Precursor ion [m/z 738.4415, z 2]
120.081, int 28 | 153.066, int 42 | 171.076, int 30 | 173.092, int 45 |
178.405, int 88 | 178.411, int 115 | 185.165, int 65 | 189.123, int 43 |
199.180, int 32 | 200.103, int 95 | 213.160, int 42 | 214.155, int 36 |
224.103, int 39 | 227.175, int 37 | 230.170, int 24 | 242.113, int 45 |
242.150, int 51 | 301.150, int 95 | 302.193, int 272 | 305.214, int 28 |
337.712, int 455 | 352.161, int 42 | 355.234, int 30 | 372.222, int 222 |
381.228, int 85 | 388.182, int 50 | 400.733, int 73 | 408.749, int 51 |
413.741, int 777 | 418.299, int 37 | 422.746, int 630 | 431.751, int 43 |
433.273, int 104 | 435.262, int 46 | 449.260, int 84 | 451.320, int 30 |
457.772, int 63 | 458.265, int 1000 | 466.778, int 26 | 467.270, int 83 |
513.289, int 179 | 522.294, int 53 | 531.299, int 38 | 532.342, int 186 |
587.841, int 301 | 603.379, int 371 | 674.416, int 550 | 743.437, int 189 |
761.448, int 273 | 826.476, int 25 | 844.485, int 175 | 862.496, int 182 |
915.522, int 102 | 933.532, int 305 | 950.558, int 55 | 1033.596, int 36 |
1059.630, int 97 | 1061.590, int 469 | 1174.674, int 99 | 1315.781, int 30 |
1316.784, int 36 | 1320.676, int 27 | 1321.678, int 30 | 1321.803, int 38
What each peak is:
189.123  y2
433.273  b1
532.342  b2
603.379  b3
674.416  b4
761.448  b5
862.496  b6
933.532  b7
1061.590  b8
1174.674  b9
743.437  b5-18
844.485  b6-18
915.522  b7-18
1033.596  a8
242.150  VAA internal
301.150  TAQ internal
355.234  QLL internal
388.182  STAQ internal
305.214  tag ion
Call: (+304.21)-QVAASTAQLLVA
Reliability: 0.99
PTMs: a TMTpro tag on the N-terminus
Formula: C59[13C]7H115N15[15N]2O20
Monoisotopic mass: 1474.8680 Da
Precursor mass error: +0.3 ppm
Precursor neutral mass: 1474.868 Da
Specificity: one end was not made by the enzyme
Residues the ladder does not order: V11-A12

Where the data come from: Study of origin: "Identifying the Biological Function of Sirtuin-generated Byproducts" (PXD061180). Origin (species): Homo sapiens. Experimental condition: strain: HCT116; material: cell lysate; extract: soluble fraction after 48-58 °C heat gradient; multiplexed treatments: water control, O-acetyl-ADP-ribose, ADP-ribose, nicotinamide, NAD, AMP (1 mM each). Digestion enzyme: trypsin. Mass spectrometer: Orbitrap Fusion Lumos. Fragmentation method: HCD.